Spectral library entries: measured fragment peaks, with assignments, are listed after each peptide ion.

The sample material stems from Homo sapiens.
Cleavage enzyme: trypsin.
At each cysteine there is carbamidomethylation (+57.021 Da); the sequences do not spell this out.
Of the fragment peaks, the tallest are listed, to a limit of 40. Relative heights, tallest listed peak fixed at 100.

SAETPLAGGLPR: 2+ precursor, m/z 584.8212
249.124 ... 6
272.171 ... 7 <y2>
288.120 ... 16 <b3>
292.128 ... 6
334.141 ... 15
366.667 ... 6
371.157 ... 8 <b4-H2O>
389.175 ... 7
390.740 ... 19 <y8²⁺>
424.234 ... 8
441.267 ... 8 <y9²⁺>
481.780 ... 6
486.224 ... 9 <b5>
499.299 ... 29 <y5>
499.758 ... 6
501.309 ... 7
531.308 ... 5
537.799 ... 6
543.321 ... 7
566.811 ... 11
570.336 ... 46 <y6>
575.815 ... 12 <precursor-H2O²⁺>
576.316 ... 13 <precursor-H2O²⁺ M+1>
592.263 ... 5
600.288 ... 7
621.266 ... 6
636.310 ... 13
637.305 ... 9
643.396 ... 6
683.419 ... 16 <y7>
690.349 ... 6
728.328 ... 6
735.377 ... 18
780.472 ... 100 <y8>
834.443 ... 12
836.437 ... 12
838.470 ... 8
881.526 ... 18 <y9>
882.516 ... 8
998.520 ... 8
Assignment confidence: 0.99

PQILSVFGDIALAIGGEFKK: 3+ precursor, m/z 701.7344
226.119 ... 11 <b2>
320.126 ... 22 <int FGD>
339.203 ... 37 <b3>
389.727 ... 10 <y7²⁺>
405.213 ... 7 <int EFK>
422.278 ... 15 <y3>
428.217 ... 7
452.290 ... 34 <b4>
481.790 ... 15 <y9²⁺>
504.289 ... 7
506.224 ... 11
507.296 ... 12
521.306 ... 7 <b5-H2O>
535.800 ... 22
539.321 ... 21 <b5>
571.316 ... 27
571.825 ... 15
573.849 ... 8 <y11²⁺>
608.339 ... 29 <y5>
610.395 ... 9 <a6>
620.378 ... 29 <b6-H2O>
638.389 ... 25 <b6>
665.364 ... 100 <y6>
673.343 ... 6
778.444 ... 54 <y7>
782.939 ... 8 <y15²⁺>
826.464 ... 16 <y16²⁺>
849.485 ... 83 <y8>
882.994 ... 9 <y17²⁺>
884.004 ... 10
939.495 ... 7 <b9-H2O>
939.540 ... 15 <y18²⁺>
940.049 ... 23 <y18²⁺ M+1>
957.508 ... 66 <b9>
962.571 ... 47 <y9>
1033.605 ... 43 <y10>
1141.627 ... 21 <b11>
1146.691 ... 7 <y11>
1319.746 ... 7
1325.745 ... 8 <b13>
Assignment confidence: 0.99

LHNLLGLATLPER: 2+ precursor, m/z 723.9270
129.309 ... 21
216.592 ... 20
234.121 ... 38
251.151 ... 27 <b2>
270.135 ... 21
287.140 ... 20 <y2-NH3>
353.160 ... 23
365.197 ... 90 <b3>
398.201 ... 23
401.214 ... 47 <y3>
404.201 ... 22
446.172 ... 20
448.765 ... 28
453.180 ... 23
460.265 ... 23 <b4-H2O>
470.238 ... 21
507.312 ... 29
513.319 ... 22
534.184 ... 27
546.341 ... 21
579.336 ... 21
591.364 ... 54 <b5>
615.341 ... 37 <y5>
638.367 ... 30
667.883 ... 47
686.382 ... 94 <y6>
715.414 ... 28 <precursor-NH3²⁺>
760.735 ... 23
809.376 ... 23
856.490 ... 72 <y8>
864.396 ... 20
935.471 ... 31
967.023 ... 23
969.573 ... 100 <y9>
978.573 ... 26
1082.658 ... 23 <y10>
1164.567 ... 24
1196.711 ... 69 <y11>
1263.631 ... 22
1335.681 ... 34
Assignment confidence: 0.99